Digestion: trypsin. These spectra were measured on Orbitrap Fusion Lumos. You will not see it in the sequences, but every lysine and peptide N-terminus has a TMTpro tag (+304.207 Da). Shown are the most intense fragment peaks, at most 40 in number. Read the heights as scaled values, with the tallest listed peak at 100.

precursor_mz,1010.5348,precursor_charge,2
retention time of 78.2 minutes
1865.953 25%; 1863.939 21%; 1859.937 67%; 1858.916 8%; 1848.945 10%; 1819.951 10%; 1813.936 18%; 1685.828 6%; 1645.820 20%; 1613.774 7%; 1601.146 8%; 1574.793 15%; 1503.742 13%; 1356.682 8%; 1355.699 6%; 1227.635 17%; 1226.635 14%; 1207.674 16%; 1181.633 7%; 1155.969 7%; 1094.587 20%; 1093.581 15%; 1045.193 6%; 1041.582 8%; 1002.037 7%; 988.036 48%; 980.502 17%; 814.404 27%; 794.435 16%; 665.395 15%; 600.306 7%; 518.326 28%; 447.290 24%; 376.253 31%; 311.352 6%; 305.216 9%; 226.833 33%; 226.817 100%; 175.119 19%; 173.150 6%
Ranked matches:
1) AAAFEGELIPAS[Formyl]QIDR - 0.80
Peak annotations: 175.119 = y1 +R | 814.404 = y7 | 1226.635 = y11 | 1355.699 = y12 +E | 376.253 = b1 +A | 447.290 = b2 +A | 518.326 = b3 +A | 665.395 = b4 +F | 794.435 = b5 +E | 980.502 = b7 +GE | 1093.581 = b8 +L | 1002.037 = precursor-NH3 2+ | 305.216 = cleaved tag | 1094.587 = b8 M+1 | 1227.635 = y11 M+1